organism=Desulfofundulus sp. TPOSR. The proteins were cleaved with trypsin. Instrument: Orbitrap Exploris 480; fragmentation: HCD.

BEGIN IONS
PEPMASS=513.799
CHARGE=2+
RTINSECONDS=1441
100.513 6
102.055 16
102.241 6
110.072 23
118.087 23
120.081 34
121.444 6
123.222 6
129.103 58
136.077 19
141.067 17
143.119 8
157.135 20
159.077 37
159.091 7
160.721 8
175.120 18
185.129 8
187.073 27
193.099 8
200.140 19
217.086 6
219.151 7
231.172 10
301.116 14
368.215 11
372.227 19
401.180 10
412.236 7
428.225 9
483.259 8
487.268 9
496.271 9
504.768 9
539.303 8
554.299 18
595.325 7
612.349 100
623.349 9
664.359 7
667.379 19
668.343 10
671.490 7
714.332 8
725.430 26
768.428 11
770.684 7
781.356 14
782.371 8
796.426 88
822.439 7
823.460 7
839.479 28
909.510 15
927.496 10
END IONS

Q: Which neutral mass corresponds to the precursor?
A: The m/z less the proton mass (1.00728), all multiplied by 2, is 1025.583 Da.

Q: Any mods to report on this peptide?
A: No reportable modification.

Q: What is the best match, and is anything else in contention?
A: KPEQALEIV
Chance of being right: 0.99

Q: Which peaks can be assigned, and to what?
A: 102.055 = immonium E | 118.087 = y1 | 231.172 = y2 | 483.259 = b4 | 554.299 = b5 | 667.379 = b6 | 768.428 = a7 | 796.426 = b7 | 909.510 = b8

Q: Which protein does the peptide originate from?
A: Glycosyltransferase involved in cell wall bisynthesis (SAMN02745219_00829, A0A1M6D5L8, Desulfofundulus thermosubterraneus), residues 257 to 265.

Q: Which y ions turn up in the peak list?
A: y1 and y2.